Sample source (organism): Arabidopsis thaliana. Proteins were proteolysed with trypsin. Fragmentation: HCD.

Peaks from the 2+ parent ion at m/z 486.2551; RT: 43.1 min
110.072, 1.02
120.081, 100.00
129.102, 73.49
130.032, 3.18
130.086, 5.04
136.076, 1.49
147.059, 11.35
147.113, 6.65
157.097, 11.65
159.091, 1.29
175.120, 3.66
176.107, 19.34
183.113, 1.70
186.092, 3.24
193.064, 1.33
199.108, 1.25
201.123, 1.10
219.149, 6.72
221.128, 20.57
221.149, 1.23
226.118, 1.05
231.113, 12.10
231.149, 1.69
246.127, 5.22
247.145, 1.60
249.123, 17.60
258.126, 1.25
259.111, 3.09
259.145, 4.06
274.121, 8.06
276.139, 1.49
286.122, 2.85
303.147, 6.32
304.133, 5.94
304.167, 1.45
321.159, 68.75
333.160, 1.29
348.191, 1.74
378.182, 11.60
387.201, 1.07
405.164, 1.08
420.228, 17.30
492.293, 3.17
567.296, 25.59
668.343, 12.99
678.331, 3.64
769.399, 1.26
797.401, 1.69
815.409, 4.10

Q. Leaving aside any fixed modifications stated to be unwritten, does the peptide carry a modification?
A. Yes, report propionamide on C7.

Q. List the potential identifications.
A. GVFTFVC[+71.0371]K (90%)

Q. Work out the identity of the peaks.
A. 147.11 is y1 | 321.16 is y2 | 420.23 is y3 | 567.30 is y4 | 668.34 is y5 | 815.41 is y6 | 157.10 is b2 | 304.17 is b3 | 130.09 is y1-NH3 | 303.15 is y2-H2O | 304.13 is y2-NH3 | 797.40 is y6-H2O | 387.20 is b4-H2O | 129.10 is a2 | 219.15 is int. VF-CO | 221.13 is int. FT-CO | 231.11 is int. FT-H2O | 246.13 is int. VC[+71.0371]-CO | 247.15 is int. VF | 249.12 is int. FT | 274.12 is int. VC[+71.0371] | 348.19 is int. VFT | 120.08 is imm. F

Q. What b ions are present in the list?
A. b2 and b3.

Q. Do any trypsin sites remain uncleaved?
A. Missed cleavages: none.

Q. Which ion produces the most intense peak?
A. For m/z 120.081, the assignment is imm. F: the immonium ion of phenylalanine.